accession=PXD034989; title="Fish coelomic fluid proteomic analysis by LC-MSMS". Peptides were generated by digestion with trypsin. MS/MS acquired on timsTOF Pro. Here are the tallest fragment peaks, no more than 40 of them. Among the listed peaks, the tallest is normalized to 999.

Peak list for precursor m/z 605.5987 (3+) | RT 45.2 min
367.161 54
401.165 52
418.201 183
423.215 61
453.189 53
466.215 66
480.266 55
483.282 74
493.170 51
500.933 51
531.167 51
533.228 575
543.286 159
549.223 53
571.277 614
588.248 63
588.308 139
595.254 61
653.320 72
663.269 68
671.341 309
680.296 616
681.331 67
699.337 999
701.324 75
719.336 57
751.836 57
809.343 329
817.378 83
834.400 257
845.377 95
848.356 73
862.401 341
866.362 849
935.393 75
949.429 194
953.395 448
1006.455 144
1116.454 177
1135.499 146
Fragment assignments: 418.201 is y3 +ENR | 533.228 is y4 +D | 680.296 is y5 +F | 809.343 is y6 +E | 866.362 is y7 +G | 953.395 is y8 +S | 1116.454 is y9 +Y | 571.277 is b4 | 699.337 is b5 +Q | 862.401 is b6 +Y | 949.429 is b7 +S | 1006.455 is b8 +G | 1135.499 is b9 +E | 663.269 is y5-NH3 | 848.356 is y7-H2O | 935.393 is y8-H2O | 423.215 is b3-NH3 | 681.331 is b5-H2O | 845.377 is b6-NH3 | 466.215 is b7-H2O²⁺ | 543.286 is a4 | 671.341 is a5 | 834.400 is a6
First choice: RPWMQYSGEFDENR - near certain, 99%
PTMs: none; Elemental formula: C79H111N23O25S; Explained intensity: 86%; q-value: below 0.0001